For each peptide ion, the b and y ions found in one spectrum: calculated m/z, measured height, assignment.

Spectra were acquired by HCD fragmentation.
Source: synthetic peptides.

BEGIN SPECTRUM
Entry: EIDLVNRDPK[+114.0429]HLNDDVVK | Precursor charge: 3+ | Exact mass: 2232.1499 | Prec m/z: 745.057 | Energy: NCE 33
peak_mz       Intensity (%) ion
=========================================
147.113       76            y1
243.134       16            b2
246.181       48            y2
345.250       21            y3
358.161       24            b3
460.277       17            y4
470.248       12            y8^2
471.245       8             b4
575.304       7             y5
639.844       37            y10^2
689.346       30            y6
697.357       7             y11^2
716.371       7             b11^2
772.913       12            b12^2
802.430       36            y7
832.429       28            y13^2
881.963       36            y14^2
938.505       41            y15^2
939.489       48            y8
944.961       39            b15^2
955.484       100           b8
994.495       28            b16^2
996.019       72            y16^2
1044.029      10            b17^2
1052.537      19            b9
1278.680      13            y10
1294.675      10            b10
END SPECTRUM

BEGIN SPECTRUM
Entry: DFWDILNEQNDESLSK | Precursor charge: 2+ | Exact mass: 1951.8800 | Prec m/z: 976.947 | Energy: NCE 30
peak_mz       Intensity (%) ion
=========================================
147.113       6             y1
234.145       27            y2
263.103       37            b2
347.229       9             y3
434.261       21            y4
449.182       30            b3
563.304       13            y5
564.209       100           b4
677.293       38            b5
678.330       11            y6
695.346       1             y12^2
752.860       1             y13^2
790.377       10            b6
792.373       25            y7
845.900       6             y14^2
904.420       2             b7
920.432       31            y8
1033.463      7             b8
1049.475      38            y9
1163.517      96            y10
1276.602      93            y11
1389.686      20            y12
1504.713      21            y13
END SPECTRUM

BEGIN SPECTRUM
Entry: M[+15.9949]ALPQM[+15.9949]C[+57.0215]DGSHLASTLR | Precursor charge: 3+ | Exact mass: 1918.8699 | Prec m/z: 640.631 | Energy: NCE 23
peak_mz       Intensity (%) ion
=========================================
219.080       10            b2
332.164       20            b3
471.262       2             y9^2
547.320       1             y5
608.791       1             y11^2
682.308       2             y12^2
746.338       2             y13^2
794.864       100           y14^2
851.406       10            y15^2
886.925       1             y16^2
END SPECTRUM

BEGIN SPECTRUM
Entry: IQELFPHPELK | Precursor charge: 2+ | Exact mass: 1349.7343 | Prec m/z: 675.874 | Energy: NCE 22
peak_mz       Intensity (%) ion
=========================================
147.113       7             y1
242.150       59            b2
260.197       10            y2
371.193       42            b3
484.277       26            b4
486.292       22            y4
555.303       11            y9^2
619.332       26            y10^2
631.345       23            b5
720.404       86            y6
865.457       20            b7
867.472       48            y7
980.556       31            y8
1091.552      13            b9
1109.599      100           y9
1204.636      5             b10
END SPECTRUM

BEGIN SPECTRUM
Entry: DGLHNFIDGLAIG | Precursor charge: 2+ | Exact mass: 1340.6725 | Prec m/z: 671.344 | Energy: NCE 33
peak_mz       Intensity (%) ion
=========================================
173.056       3             b2
189.123       72            y2
260.160       8             y3
286.140       10            b3
342.659       1             b6^2
399.201       4             b7^2
423.199       17            b4
456.714       7             b8^2
485.225       32            b9^2
537.242       19            b5
541.767       6             b10^2
577.285       2             b11^2
684.310       34            b6
797.394       28            b7
912.421       18            b8
969.442       100           b9
1082.526      50            b10
1153.564      69            b11
END SPECTRUM

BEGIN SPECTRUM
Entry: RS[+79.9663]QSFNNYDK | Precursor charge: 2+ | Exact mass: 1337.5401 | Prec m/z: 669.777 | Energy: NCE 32
peak_mz       Intensity (%) ion
=========================================
147.113       92            y1
262.140       100           y2
324.107       26            b2
425.203       56            y3
539.246       17            y4
653.289       18            y5
800.309       40            b6
914.352       42            b7
1015.448      17            y8
1077.415      32            b8
1192.442      20            b9
END SPECTRUM

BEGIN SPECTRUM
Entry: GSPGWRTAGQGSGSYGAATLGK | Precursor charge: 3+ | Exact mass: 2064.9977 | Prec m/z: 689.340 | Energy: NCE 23
peak_mz       Intensity (%) ion
=========================================
145.061       2             b2
204.134       2             y2
489.303       1             y5
499.744       5             b10^2
506.259       2             y11^2
528.255       3             b11^2
534.770       1             y12^2
560.340       1             y6
571.771       5             b12^2
600.281       2             b13^2
617.362       9             y7
627.310       3             y14^2
641.315       100           b6
643.797       3             b14^2
725.329       2             b15^2
780.425       6             y8
789.358       1             b17^2
791.403       4             y17^2
813.400       2             b8
867.457       3             y9
870.422       1             b9
875.401       2             b19^2
884.442       4             y18^2
912.953       6             y19^2
924.479       6             y10
961.479       11            y20^2
998.480       2             b10
1011.511      2             y11
1055.502      1             b11
1068.532      4             y12
END SPECTRUM

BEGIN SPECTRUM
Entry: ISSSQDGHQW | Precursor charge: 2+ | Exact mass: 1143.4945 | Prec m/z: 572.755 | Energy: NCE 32
peak_mz       Intensity (%) ion
=========================================
201.123       47            b2
205.097       7             y1
333.156       11            y2
385.664       5             y6^2
429.180       5             y7^2
470.215       20            y3
527.236       23            y4
642.263       40            y5
770.322       14            y6
812.353       3             b8
857.354       42            y7
940.412       3             b9
944.386       79            y8
1031.418      100           y9
END SPECTRUM

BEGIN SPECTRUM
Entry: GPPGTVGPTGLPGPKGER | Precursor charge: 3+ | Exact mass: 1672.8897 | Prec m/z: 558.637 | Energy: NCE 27
peak_mz       Intensity (%) ion
=========================================
155.081       17            b2
175.119       1             y1
252.134       2             b3
309.156       2             b4
370.706       5             y7^2
410.203       2             b5
509.272       5             b6
554.809       9             y11^2
583.320       25            y12^2
632.854       12            y13^2
683.378       6             y14^2
711.889       13            y15^2
740.405       13            y7
760.415       100           y16^2
1108.611      2             y11
1165.632      3             y12
END SPECTRUM

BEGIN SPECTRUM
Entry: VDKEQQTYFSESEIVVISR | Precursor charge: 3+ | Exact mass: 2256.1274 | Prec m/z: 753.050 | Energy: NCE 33
peak_mz       Intensity (%) ion
=========================================
175.119       17            y1
215.103       5             b2
262.151       15            y2
343.198       3             b3
375.235       28            y3
415.206       3             b7^2
472.240       6             b4
474.303       64            y4
573.372       100           y5
600.299       10            b5
686.456       61            y6
728.357       10            b6
815.499       30            y7
829.405       13            b7
902.531       53            y8
992.468       14            b8
1031.573      19            y9
1118.605      40            y10
1139.537      6             b9
1226.569      3             b10
1265.674      20            y11
1355.611      3             b11
1529.785      3             y13
1571.686      3             b13
END SPECTRUM

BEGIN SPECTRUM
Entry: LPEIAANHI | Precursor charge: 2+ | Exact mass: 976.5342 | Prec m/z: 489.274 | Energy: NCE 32
peak_mz       Intensity (%) ion
=========================================
132.102       4             y1
211.144       19            b2
263.143       1             y5^2
269.161       36            y2
340.187       37            b3
383.204       17            y3
384.206       1             y7^2
423.727       12            b8^2
432.732       100           y8^2
453.271       3             b4
454.241       19            y4
524.308       1             b5
525.278       59            y5
595.345       1             b6
638.362       64            y6
709.388       4             b7
767.405       48            y7
846.447       4             b8
864.457       22            y8
END SPECTRUM